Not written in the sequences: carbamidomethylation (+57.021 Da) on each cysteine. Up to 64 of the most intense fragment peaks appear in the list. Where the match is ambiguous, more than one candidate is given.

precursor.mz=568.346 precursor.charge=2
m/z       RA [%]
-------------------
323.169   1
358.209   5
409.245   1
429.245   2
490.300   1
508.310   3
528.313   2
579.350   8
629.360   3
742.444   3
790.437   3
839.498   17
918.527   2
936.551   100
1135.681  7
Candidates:
#1 AKPPITVAPNK - 99%
Calculated monoisotopic mass: 1134.6761 Da; Share of listed intensity explained: 96%; Protein match: M16 family peptidase (CCNA_02661, A0A0H3CB39); Location: 715-725; Species: Caulobacter vibrioides; Measured neutral mass: 1134.677 Da
Fragment annotation:
936.551 y9+
839.498 y8+
579.350 internal PPITVA
1135.681 prec+
358.209 y3+
629.360 y6+
742.444 y7+
508.310 internal PPITV
429.245 y4+
528.313 y5+
490.300 b5-NH3+
409.245 internal PPIT

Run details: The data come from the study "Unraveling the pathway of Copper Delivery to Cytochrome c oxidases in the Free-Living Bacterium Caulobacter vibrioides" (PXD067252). Organism(s): Caulobacter vibrioides NA1000. Sample conditions: strain: NA1000; material: whole cells. The digest was prepared with trypsin. The instrument used was timsTOF Pro.